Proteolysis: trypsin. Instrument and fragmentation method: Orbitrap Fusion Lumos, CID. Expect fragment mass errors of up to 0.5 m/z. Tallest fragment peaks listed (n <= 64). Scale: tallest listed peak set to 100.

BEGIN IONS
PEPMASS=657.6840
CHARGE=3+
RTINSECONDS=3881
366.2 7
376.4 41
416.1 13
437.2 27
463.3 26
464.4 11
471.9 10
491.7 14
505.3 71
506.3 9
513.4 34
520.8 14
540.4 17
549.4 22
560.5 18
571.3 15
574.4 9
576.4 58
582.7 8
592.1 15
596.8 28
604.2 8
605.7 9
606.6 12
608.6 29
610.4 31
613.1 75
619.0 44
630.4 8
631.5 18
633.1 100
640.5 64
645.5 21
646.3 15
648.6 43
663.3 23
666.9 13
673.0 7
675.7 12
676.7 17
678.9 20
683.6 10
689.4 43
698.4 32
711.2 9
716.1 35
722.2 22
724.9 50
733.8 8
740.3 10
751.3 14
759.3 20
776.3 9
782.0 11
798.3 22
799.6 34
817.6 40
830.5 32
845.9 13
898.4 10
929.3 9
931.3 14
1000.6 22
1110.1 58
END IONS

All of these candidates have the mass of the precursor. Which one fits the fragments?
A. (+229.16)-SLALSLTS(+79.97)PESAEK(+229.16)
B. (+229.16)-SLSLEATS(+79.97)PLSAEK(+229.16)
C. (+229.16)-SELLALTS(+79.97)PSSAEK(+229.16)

Candidate B. Count the b and y ions that match: 5 for A, 13 for B and 4 for C.

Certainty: 95%
Ion assignments: {"y1": 376.4, "y6(2+)": 437.2, "y7-H3PO4(2+)": 471.9, "y2": 505.3, "y2 M+1": 506.3, "y7(2+)": 520.8, "b9-H3PO4(2+)": 549.4, "y8(2+)": 571.3, "y3": 576.4, "b4": 630.4, "y11-H3PO4(2+)": 678.9, "b11-H2O(2+)": 689.4, "b11(2+)": 698.4, "b12-H2O(2+)": 724.9, "b12(2+)": 733.8, "y5": 776.3, "b6": 830.5, "b8-H3PO4": 1000.6}